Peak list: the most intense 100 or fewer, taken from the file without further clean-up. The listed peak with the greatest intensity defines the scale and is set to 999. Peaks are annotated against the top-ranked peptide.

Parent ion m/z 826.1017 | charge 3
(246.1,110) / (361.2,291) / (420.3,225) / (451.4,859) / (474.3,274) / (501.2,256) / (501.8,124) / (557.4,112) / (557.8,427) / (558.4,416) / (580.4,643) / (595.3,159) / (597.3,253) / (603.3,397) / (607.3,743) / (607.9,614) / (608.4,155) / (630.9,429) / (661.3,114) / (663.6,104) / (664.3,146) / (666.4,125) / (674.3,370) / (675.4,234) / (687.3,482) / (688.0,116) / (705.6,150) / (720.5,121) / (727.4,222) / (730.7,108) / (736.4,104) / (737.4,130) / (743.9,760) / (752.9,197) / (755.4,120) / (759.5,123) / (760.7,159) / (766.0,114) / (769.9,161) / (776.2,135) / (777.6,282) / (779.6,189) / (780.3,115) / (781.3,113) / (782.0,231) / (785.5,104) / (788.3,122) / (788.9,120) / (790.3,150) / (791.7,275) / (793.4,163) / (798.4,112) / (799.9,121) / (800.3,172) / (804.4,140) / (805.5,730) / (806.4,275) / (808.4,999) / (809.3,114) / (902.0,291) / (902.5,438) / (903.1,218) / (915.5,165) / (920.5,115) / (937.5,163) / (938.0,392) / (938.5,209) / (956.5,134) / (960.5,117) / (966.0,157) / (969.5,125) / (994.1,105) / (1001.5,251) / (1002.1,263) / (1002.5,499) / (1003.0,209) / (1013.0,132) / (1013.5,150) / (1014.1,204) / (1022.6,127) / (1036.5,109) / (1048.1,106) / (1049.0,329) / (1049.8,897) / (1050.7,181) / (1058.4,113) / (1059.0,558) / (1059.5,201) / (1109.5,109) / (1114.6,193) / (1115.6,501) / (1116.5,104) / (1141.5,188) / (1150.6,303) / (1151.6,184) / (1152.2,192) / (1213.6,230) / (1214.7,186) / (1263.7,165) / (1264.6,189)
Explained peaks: 246.1 [y_2]; 361.2 [y_3]; 474.3 [y_4]; 603.3 [y_5]; 674.3 [y_6]; 920.5 [y_8]; 1150.6 [y_10]; 1263.7 [y_11]; 805.5 [b_5]; 902.5 [b_6]; 1001.5 [b_7]; 1114.6 [b_8]; 1213.6 [b_9]; 902.0 [b_14++]; 938.0 [b_15++]; 1002.5 [b_16++]; 1059.0 [b_17++]; 804.4 [y_7-NH3]; 1049.8 [b_17-H2O++]; 806.4 [b_5 13C]; 1151.6 [y_10 13C]; 1214.7 [b_9 13C]
Suggested sequence: (tmtpro)-AEGNEPVLVLDDVFAELDAR (confidence 0.99)
Formula: C103[13C]7H175N25[15N]2O37 | Calculated monoisotopic mass: 2475.2818 Da | Precursor mass error: +0.6 ppm | Bonds covered: 12 of 19 | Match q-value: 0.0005 | Order taken from the database: A1-E5, V13-F14, A19-R20

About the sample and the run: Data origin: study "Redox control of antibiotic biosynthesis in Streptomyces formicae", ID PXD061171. Taxon: Streptomyces formicae. Sample details: material: whole-cell biomass; medium: SFM agar; time: 5 days growth. For digestion, trypsin was used. Spectra from Orbitrap Eclipse, fragmentation method CID. The fragment scans are low resolution (about ±0.5 m/z).